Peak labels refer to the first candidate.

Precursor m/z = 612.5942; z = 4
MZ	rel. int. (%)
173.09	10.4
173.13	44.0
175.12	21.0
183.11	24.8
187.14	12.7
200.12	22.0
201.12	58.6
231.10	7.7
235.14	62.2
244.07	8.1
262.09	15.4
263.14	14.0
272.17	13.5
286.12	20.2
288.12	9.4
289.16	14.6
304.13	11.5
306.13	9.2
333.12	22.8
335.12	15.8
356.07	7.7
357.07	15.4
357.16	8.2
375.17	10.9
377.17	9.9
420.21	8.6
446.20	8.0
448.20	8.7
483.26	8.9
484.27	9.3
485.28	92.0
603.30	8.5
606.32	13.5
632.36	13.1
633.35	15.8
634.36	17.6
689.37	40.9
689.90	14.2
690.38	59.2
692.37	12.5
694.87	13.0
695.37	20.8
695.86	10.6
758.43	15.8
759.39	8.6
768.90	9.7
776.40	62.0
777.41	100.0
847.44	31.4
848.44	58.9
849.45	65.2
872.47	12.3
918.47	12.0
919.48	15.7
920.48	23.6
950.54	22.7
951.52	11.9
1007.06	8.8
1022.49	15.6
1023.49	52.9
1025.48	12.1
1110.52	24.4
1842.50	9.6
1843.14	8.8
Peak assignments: y13++ 758.43 | y15++ 872.47 | y17++ 950.54 | y18++ 1007.06 | b2 263.14 | b13++ 689.90 | a2 235.14
Proposed peptide: YVATLGVEVHPLVFHTNRGPIK (prob. 90%)
Error: -0.3 ppm | Share of listed intensity explained: 11% | Cleavages seen: 6 of 21 | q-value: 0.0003 | Organism: Homo sapiens | Precursor neutral mass: 2446.348 Da

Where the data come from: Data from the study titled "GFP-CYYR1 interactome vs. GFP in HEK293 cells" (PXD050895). In terms of species, the sample is from Homo sapiens. Sample details: strain: HEK293; material: cell lysate; extract: GFP-Trap affinity pull-down. Proteins were subjected to digestion with trypsin. Spectra were acquired by HCD fragmentation; the instrument was Q Exactive HF-X.